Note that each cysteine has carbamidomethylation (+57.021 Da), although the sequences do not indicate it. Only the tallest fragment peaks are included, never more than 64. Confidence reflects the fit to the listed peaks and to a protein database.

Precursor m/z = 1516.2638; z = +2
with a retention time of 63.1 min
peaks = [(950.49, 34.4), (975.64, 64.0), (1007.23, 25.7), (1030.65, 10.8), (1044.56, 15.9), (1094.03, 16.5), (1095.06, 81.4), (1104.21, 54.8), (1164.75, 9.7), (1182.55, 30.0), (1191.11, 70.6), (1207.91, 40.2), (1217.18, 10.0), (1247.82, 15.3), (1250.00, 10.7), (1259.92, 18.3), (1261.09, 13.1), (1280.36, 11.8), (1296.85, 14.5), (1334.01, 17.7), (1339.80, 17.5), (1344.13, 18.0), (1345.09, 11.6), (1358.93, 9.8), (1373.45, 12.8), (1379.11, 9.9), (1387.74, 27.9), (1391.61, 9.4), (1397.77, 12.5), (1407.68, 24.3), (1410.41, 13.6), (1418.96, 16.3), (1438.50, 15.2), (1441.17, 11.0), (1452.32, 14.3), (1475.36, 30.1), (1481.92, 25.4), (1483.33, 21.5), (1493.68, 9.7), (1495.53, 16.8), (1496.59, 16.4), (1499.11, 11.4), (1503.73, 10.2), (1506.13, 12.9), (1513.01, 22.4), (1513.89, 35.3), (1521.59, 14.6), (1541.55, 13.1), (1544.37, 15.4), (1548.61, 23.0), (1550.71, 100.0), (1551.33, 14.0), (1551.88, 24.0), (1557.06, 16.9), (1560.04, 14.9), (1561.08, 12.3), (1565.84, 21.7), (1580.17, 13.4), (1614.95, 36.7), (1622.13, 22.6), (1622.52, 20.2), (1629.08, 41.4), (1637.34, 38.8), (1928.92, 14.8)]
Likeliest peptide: YAEALEVIPLTIAENAGMDPIDTMANLR, tentative, 60%
Precursor neutral mass: 3030.513 Da
Interpreted peaks: {"y9": 1030.65, "b11-H2O": 1182.55, "b14": 1513.89}

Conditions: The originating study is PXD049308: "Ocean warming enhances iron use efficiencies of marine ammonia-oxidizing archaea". Species sampled: Nitrosopumilus maritimus SCM1. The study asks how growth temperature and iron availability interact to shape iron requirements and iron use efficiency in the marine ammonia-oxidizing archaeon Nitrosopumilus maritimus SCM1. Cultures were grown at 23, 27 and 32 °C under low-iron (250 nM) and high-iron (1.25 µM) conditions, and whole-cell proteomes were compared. Recorded for this sample: strain: SCM1; material: whole cells; medium: trace metal clean medium with 1 mM ammonia. Peptides were produced with trypsin as the protease. The instrument was Orbitrap Fusion. The fragment scans are low resolution (about ±0.5 m/z).